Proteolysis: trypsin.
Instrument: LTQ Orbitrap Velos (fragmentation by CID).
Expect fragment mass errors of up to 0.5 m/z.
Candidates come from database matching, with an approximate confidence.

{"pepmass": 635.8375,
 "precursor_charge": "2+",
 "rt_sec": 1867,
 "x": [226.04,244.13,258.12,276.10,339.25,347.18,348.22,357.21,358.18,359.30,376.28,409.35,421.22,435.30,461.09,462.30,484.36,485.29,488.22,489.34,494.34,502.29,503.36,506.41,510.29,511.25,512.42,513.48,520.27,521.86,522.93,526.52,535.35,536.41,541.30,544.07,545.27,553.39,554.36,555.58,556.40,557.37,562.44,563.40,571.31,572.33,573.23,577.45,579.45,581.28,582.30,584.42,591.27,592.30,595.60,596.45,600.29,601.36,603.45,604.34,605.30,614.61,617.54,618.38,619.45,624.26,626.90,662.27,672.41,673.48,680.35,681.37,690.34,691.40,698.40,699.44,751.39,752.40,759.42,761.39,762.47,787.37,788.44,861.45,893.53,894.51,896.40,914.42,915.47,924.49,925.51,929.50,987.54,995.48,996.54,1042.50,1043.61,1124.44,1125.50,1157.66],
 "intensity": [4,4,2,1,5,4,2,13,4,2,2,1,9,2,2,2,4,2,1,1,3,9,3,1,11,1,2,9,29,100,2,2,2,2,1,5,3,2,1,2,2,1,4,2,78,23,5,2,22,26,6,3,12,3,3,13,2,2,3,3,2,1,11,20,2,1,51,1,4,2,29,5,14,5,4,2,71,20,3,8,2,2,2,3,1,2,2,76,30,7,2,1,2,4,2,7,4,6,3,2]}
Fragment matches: y9++ at 521.86; y8+ at 914.42; y7+ at 751.39; p-H2O++ at 626.90; y8+ isotope at 915.47; b4+ at 520.27; y6+ at 680.35; y5+ at 581.28; y10++ at 579.45; y7+ isotope at 752.40; b6+ at 690.34; b3+ at 357.21; b5+ at 591.27; y4+ at 510.29; b4-H2O+ at 502.29; b7+ at 761.39; b8+ at 924.49; y9+ at 1042.50; b10+ at 1124.44; y5+ isotope at 582.30; y6+ isotope at 681.37; b3-H2O+ at 339.25; b6+ isotope at 691.40; b9+ at 995.48; y3+ at 347.18; b6-H2O+ at 672.41; y9+ isotope at 1043.61; b3+ isotope at 358.18; b5+ isotope at 592.30; b10+ isotope at 1125.50; y2-H2O+ at 258.12; b7+ isotope at 762.47; y7++ at 376.28; b8+ isotope at 925.51; b9+ isotope at 996.54; b6-H2O+ isotope at 673.48; y4+ isotope at 511.25
Top hit: LDKYAVAYAEK, confident
Modified residues: none
Molecular formula: C59H91N13O18
Calculated monoisotopic mass: 1269.6605 Da
Intensity explained: 68%
Neutral mass: 1269.660 Da
Stretches of unproven order: none